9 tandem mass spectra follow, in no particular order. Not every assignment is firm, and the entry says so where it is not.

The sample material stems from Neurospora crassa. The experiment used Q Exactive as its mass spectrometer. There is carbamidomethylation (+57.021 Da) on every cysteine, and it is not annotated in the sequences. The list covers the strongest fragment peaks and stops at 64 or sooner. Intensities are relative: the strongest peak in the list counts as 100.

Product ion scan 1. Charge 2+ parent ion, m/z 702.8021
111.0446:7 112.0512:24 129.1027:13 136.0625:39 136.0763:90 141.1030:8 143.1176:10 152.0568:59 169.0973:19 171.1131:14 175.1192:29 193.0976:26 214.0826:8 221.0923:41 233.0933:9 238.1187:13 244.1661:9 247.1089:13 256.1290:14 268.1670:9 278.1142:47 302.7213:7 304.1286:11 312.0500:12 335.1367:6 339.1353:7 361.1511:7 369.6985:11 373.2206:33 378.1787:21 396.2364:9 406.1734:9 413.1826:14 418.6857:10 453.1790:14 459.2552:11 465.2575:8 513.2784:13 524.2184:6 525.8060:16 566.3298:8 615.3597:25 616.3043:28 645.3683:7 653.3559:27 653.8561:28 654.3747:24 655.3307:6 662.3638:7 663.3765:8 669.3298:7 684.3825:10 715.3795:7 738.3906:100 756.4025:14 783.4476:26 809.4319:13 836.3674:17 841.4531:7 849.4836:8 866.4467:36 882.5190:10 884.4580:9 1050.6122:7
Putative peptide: YGGYGAPQAS(ph)PTR [98%]
Mods: phosphorylation on S10
Elemental formula: C58H86N17O22P
Theoretical neutral mass: 1403.5871 Da
Assigned peaks: 136.08: immonium Y; 141.10: internal AP-28; 169.10: internal AP; 175.12: y1; 193.10: a2; 221.09: b2; 278.11: b3; 335.14: internal GGYG; 369.70: y7-98^2; 373.22: y3; 418.69: y7^2; 513.28: y5-98; 738.39: y7-98; 809.43: y8-98; 836.37: y7; 866.45: y9-98

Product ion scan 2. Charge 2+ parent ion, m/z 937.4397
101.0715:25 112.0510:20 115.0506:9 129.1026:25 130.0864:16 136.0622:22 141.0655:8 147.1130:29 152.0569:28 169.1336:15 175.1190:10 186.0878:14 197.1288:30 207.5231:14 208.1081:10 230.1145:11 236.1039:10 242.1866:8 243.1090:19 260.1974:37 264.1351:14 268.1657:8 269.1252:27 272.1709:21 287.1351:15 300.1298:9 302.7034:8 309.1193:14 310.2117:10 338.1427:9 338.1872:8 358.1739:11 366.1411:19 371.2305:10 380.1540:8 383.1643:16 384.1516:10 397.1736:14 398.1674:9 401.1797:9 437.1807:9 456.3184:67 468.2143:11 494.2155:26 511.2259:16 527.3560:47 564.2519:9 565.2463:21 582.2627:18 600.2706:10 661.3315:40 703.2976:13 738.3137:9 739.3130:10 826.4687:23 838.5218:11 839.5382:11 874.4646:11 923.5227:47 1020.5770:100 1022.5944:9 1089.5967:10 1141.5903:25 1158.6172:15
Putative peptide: GGQGTQASS(ph)PPPSDAPVIK [90%]; else GGQGTQAS(ph)SPPPSDAPVIK [5%]
Mods: phosphorylation on S9
Elemental formula: C76H125N22O31P
Theoretical neutral mass: 1872.8619 Da
Assigned peaks for the first candidate: 101.07: immonium Q; 115.05: b2; 129.10: y1-18; 130.09: y1-17; 147.11: y1; 169.13: internal PV-28; 186.09: internal GQ; 197.13: internal PV; 230.11: internal TQ; 242.19: y2-18; 243.11: b3; 260.20: y2; 268.17: internal APV; 269.13: internal QGT-18; 287.14: internal QGT; 300.13: b4; 310.21: internal PVI; 358.17: internal GTQA; 383.16: b5-18; 384.15: b5-17; 397.17: internal PPSD; 401.18: b5; 456.32: y4; 468.21: internal PPSDA; 511.23: b6-18; 527.36: y5; 582.26: b7-18; 600.27: b7; 826.47: y8; 923.52: y9; 1020.58: y10; 1089.60: y11-98

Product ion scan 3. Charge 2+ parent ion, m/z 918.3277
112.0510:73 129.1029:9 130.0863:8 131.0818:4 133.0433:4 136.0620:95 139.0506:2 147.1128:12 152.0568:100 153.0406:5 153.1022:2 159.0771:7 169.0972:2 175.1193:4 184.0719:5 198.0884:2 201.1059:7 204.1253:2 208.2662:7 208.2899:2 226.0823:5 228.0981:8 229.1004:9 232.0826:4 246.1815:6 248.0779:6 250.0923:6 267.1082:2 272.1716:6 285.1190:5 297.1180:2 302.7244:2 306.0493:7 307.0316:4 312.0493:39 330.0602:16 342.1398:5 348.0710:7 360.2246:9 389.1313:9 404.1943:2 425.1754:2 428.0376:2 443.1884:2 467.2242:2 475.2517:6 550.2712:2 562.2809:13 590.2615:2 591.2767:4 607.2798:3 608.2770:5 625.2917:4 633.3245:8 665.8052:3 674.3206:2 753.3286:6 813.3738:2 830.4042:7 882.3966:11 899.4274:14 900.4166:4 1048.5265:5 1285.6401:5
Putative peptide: SAS(ph)NTS(ph)LSS(ph)QASDNVK [35%]; else SASNT(ph)S(ph)LSS(ph)QASDNVK [15%]; else SAS(ph)NTSLS(ph)S(ph)QASDNVK [10%]; else SASNTS(ph)LS(ph)S(ph)QASDNVK [10%]
Assigned peaks for the first candidate: 129.10: y1-18; 130.09: y1-17; 131.08: a2; 147.11: y1; 159.08: b2; 228.10: b3-98; 246.18: y2; 342.14: b4-98; 360.22: y3; 443.19: b5-98; 475.25: y4; 562.28: y5; 633.32: y6; 830.40: y8-98

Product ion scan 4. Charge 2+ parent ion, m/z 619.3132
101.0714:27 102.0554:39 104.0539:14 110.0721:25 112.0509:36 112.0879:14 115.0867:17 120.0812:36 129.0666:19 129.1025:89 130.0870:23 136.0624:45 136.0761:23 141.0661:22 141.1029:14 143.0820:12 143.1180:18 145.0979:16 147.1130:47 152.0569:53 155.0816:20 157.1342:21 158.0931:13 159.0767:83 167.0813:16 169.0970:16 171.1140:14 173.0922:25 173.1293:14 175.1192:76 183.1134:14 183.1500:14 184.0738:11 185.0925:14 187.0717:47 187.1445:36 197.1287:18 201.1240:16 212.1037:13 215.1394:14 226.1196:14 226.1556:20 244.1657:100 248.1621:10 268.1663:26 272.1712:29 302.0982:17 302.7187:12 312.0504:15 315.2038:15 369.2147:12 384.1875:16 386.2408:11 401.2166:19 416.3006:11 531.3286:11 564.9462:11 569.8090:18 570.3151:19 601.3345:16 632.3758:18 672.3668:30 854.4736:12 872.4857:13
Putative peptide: TALT(ph)VASIPER [65%]; else T(ph)ALTVASIPER [30%]
Assigned peaks for the first candidate: 102.06: immonium E; 112.09: immonium R-17; 145.10: a2; 155.08: b2-18; 158.09: y1-17; 173.09: b2; 175.12: y1; 268.17: b3-18; 369.21: b4-98; 384.19: y3-17; 401.22: y3; 601.33: y5; 672.37: y6; 854.47: y8-98

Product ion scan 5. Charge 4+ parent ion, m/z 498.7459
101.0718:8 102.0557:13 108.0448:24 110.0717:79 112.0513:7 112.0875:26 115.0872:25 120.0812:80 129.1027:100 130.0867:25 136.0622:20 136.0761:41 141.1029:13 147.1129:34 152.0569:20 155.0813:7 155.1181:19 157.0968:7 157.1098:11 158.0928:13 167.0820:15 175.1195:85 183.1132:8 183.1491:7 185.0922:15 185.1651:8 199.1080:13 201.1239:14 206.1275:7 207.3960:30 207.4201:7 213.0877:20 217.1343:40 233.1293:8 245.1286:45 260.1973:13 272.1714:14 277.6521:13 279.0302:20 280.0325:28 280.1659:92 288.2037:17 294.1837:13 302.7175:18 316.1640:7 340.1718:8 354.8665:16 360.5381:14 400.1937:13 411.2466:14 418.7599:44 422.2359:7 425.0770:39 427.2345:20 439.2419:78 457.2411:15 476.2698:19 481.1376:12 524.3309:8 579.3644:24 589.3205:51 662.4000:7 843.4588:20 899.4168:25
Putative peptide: SKS(ph)TAPYPEDTRPPPLR [40%]; else S(ph)KSTAPYPEDTRPPPLR [30%]; else SKST(ph)APYPEDTRPPPLR [25%]
Assigned peaks for the first candidate: 102.06: immonium E; 112.09: immonium R-17; 136.08: immonium Y; 157.11: y1-18; 158.09: y1-17; 175.12: y1; 199.11: b2-17; 277.65: b6-98^2; 288.20: y2; 418.76: y7^2; 457.24: b5-98; 476.27: y8^2; 579.36: y5; 589.32: y10^2

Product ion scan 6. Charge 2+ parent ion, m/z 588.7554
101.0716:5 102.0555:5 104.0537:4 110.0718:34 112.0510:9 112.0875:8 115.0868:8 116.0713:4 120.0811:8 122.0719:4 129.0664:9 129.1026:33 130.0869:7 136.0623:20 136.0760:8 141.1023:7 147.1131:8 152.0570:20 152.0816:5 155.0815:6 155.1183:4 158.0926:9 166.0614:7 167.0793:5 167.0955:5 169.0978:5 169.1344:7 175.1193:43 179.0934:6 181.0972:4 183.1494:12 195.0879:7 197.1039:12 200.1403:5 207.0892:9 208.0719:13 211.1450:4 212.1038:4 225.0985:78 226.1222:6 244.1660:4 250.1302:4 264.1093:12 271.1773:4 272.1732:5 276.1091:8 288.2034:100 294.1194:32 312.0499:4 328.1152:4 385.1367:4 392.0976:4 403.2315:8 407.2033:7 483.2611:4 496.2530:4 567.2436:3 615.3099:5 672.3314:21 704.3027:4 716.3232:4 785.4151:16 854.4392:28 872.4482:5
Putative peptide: SHS(ph)IGPDDIR [99%]
Mods: phosphorylation on S3
Elemental formula: C45H74N15O20P
Theoretical neutral mass: 1175.4972 Da
Assigned peaks: 110.07: immonium H; 112.09: immonium R-17; 155.08: internal GP; 158.09: y1-17; 175.12: y1; 197.10: a2; 207.09: b2-18; 225.10: b2; 271.18: y2-17; 288.20: y2; 294.12: b3-98; 328.12: internal PDD; 385.14: internal GPDD; 392.10: b3; 403.23: y3; 407.20: b4-98; 496.25: y9-98^2; 615.31: y5; 672.33: y6; 785.42: y7; 854.44: y8-98

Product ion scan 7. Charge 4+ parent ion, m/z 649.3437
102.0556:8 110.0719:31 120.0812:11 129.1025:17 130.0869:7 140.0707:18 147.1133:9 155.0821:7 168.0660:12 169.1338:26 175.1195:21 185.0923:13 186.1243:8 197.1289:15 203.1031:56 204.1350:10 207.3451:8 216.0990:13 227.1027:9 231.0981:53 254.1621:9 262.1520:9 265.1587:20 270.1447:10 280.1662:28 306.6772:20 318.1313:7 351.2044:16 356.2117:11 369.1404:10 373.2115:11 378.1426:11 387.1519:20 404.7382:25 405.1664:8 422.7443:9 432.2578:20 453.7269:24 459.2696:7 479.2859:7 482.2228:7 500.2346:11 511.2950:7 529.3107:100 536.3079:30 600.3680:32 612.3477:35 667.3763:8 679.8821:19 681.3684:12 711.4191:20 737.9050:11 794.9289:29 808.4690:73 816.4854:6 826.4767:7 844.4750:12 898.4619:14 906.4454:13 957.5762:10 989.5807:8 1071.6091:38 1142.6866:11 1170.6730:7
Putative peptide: TESSLPGHLRPSVINVPVT(ph)PGISR via the M+1 peak [99%]
Mods: phosphorylation on T19
Elemental formula: C110H186N33O37P
Theoretical neutral mass: 2592.3425 Da
Assigned peaks: 102.06: immonium E; 110.07: immonium H; 155.08: internal PG; 169.13: internal VP-28; 175.12: y1; 185.09: internal PS; 197.13: internal VP; 203.10: a2; 231.10: b2; 254.16: internal RP; 262.15: y2; 265.16: y5^2; 306.68: y6-98^2; 318.13: b3; 356.21: y7-98^2; 378.14: internal PVT(ph); 387.15: b4-18; 404.74: y8-98^2; 405.17: b4; 432.26: y4; 453.73: y8^2; 500.23: b5-18; 511.30: y5-18; 529.31: y5; 612.35: y6-98; 681.37: b13^2; 711.42: y7-98; 737.91: b14^2; 794.93: b15^2; 808.47: y8-98; 906.45: y8; 989.58: y19-98^2

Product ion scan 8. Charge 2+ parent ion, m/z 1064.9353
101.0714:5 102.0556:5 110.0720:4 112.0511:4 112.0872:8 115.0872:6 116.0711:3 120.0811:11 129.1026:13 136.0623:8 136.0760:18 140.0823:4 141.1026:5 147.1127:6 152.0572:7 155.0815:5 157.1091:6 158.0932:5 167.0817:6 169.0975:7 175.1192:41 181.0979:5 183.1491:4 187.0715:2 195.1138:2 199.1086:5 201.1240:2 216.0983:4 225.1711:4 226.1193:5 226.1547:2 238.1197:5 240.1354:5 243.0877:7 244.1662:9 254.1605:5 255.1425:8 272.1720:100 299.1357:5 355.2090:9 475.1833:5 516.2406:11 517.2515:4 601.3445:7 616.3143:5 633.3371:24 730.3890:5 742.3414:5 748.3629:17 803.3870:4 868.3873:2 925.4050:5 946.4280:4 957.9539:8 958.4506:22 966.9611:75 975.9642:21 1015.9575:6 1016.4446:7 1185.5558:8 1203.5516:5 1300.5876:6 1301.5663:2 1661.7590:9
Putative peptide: no confident match

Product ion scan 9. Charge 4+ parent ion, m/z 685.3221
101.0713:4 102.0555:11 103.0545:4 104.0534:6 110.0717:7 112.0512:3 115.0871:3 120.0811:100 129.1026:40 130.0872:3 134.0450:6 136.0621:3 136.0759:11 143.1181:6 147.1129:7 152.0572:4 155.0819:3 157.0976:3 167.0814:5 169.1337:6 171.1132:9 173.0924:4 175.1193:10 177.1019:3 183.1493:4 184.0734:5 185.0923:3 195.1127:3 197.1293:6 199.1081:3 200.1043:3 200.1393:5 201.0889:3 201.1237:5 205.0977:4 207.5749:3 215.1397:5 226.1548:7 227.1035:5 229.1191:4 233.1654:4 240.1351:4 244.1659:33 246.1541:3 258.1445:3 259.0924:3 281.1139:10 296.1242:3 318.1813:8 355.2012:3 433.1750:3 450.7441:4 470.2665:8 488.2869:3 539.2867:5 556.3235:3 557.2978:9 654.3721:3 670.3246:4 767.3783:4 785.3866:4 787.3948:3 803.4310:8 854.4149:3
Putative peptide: none found